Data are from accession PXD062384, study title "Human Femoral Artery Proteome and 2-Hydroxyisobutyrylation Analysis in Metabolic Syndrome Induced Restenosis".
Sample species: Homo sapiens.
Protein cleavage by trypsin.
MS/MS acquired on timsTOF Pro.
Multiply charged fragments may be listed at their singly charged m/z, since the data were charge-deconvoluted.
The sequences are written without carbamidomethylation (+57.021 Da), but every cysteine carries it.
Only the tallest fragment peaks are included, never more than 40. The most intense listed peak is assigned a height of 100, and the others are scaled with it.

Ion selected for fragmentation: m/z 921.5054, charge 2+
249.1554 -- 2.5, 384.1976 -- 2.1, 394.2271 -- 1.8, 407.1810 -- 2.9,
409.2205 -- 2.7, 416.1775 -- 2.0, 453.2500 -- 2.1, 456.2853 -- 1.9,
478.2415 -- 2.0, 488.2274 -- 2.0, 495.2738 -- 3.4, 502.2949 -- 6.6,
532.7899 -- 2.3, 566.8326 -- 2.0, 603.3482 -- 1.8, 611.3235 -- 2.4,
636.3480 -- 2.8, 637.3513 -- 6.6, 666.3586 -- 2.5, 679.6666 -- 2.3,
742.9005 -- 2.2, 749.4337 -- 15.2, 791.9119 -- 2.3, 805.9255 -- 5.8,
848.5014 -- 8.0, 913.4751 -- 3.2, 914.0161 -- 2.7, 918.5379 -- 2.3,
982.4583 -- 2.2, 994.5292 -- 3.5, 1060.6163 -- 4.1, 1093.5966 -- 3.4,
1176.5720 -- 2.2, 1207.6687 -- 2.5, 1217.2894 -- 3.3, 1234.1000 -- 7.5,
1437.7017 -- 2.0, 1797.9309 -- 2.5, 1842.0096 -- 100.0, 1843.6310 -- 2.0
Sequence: TLGHNLLVSELYNQLK (probable, 90%)
Mods: none
Molecular formula: C83H136N22O25
Calculated monoisotopic mass: 1841.0047 Da
Share of listed intensity explained: 66%
Cleavages seen: 7 of 15
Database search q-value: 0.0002
From protein: Cullin-4A (CUL4A, Q13619)
Protein positions: 709-724
Precursor neutral mass: 1840.996 Da
Assignments:
y4	502.2949
y8	994.5292
y9	1093.5966
b4	409.2205
b6	636.3480
b7	749.4337
b8	848.5014
b10++	532.7899
b14++	791.9119
y14-NH3++	805.9255
parent	1842.0096